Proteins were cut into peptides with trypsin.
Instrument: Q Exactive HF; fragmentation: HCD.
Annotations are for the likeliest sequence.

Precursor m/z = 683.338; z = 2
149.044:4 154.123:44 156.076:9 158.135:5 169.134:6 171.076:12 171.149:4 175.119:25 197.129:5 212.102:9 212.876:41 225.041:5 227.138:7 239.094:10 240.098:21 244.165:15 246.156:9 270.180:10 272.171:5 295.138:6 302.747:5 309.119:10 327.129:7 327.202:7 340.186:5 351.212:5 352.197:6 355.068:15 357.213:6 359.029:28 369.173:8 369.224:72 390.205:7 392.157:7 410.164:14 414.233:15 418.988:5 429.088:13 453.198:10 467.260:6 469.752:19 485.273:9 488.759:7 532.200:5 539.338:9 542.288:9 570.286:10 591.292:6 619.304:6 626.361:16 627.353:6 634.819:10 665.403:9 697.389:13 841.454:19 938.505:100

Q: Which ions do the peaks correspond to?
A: 938.505 [y10]; 369.224 [y3]; 175.119 [y1]; 240.098 [b2]; 841.454 [y9]; 469.752 [y10(2+)]; 626.361 [y6]; 410.164 [b4-18]; 697.389 [y7]; 309.119 [b3-18]; 212.102 [a2]; 327.129 [b3]; 619.304 [y13-17(2+)]; 352.197 [y3-17]; 351.212 [y3-18]; 272.171 [y2]

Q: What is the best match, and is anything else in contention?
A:
- (pyro)-QQSTPGSASGLPPR [0.99]